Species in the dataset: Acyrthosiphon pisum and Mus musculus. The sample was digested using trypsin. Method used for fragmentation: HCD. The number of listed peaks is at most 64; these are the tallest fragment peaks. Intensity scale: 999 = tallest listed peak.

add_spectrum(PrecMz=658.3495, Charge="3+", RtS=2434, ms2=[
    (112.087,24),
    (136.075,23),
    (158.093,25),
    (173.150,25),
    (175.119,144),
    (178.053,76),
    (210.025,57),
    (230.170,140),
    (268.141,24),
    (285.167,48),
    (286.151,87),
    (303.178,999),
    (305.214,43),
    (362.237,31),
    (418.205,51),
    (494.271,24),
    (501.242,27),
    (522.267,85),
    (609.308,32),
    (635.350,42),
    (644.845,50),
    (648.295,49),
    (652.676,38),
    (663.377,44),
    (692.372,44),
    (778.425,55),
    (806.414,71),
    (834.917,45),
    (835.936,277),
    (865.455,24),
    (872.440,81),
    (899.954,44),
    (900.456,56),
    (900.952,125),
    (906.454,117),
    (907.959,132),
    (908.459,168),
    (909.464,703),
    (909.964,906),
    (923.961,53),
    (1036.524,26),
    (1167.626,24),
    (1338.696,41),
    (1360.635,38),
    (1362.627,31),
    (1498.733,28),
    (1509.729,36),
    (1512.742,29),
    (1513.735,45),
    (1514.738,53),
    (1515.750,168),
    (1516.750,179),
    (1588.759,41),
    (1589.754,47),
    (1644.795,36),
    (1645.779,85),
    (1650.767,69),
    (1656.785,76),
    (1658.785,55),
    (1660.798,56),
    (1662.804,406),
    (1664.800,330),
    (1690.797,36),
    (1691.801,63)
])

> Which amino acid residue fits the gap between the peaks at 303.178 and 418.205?
Between the peaks lies a gap of 115.027, matching aspartate (D), for which the residue mass is 115.027.

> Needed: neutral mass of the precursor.
The value is 1972.027 Da, the product of (m/z − 1.00728) and 3.

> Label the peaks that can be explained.
175.119 -> y(1), 303.178 -> y(2), 418.205 -> y(3), 648.295 -> y(5), 1167.626 -> y(7), 1338.696 -> y(9), 362.237 -> b(1), 522.267 -> b(2), 635.350 -> b(3), 692.372 -> b(4), 806.414 -> b(5), 663.377 -> b(7)++, 778.425 -> b(9)++, 835.936 -> b(10)++, 158.093 -> y(1)-NH3, 285.167 -> y(2)-H2O, 286.151 -> y(2)-NH3, 494.271 -> a(2), 652.676 -> precursor-NH3+++, 112.087 -> Imm-R-NH3, 305.214 -> cleaved tag

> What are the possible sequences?
(tmtpro)-GC(cam)LGNSK(tmtpro)TEDQR (confidence 0.99)

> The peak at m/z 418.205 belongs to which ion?
The m/z 418.205 peak is y(3), meaning the last 3 residues (DQR), charge 1+.